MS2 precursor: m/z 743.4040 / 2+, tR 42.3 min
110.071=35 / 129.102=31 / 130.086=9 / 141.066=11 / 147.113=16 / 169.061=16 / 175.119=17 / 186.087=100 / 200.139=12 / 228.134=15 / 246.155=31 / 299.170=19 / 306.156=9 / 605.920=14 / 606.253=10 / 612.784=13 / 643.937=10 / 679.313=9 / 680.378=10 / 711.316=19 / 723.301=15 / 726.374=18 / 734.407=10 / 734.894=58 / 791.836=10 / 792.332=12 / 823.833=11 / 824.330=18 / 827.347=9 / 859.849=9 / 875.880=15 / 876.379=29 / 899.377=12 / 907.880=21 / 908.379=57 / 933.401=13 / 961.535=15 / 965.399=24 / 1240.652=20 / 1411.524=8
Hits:
#1 RGTKPESLIEEAR	low
Peak annotations:
m/z 175.12: y1+
m/z 246.16: y2+
m/z 734.41: prec-H2O++
m/z 734.89: prec-NH3++
m/z 1240.65: b11+

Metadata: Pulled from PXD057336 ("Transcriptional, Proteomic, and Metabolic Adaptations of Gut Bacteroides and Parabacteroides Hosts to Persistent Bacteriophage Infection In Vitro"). Digest: trypsin. The mass spectrometer used was Orbitrap Exploris 480, with HCD as the fragmentation method.